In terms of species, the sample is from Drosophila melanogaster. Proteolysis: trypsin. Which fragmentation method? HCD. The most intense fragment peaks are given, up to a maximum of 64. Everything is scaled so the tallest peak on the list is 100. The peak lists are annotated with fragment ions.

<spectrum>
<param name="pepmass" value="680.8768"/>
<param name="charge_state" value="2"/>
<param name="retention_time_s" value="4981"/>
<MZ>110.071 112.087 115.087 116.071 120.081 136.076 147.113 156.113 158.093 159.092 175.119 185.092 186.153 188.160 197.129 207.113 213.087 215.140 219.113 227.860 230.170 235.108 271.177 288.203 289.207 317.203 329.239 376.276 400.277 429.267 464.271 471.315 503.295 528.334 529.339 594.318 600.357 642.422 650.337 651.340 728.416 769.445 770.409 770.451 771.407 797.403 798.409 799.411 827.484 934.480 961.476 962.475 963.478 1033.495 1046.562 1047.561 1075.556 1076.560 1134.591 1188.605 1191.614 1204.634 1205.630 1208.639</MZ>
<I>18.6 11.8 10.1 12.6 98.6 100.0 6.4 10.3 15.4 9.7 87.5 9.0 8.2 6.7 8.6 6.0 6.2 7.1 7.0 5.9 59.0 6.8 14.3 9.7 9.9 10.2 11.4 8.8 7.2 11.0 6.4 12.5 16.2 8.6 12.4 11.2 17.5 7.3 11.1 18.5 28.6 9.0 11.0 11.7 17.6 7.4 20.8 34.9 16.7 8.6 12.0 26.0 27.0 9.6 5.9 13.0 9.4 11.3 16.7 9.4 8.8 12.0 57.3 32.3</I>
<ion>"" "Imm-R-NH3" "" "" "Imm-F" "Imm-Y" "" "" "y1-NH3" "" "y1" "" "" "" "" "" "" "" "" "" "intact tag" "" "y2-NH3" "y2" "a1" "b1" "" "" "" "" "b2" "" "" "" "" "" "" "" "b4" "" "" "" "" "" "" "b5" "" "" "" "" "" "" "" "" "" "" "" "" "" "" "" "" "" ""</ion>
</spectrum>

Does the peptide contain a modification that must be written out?
Yes. Present: a TMT 6/10/11-plex tag on the N-terminus.

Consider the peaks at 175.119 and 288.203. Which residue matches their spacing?
A difference of 113.084 is observed; it matches leucine or isoleucine (L/I), residue mass 113.084.

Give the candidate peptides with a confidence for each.
(tmt)-SFEGFYLLR
Assignment confidence: 0.99
Also possible: nothing close

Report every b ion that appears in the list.
b1, b2, b4 and b5.

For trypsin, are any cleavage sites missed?
Zero.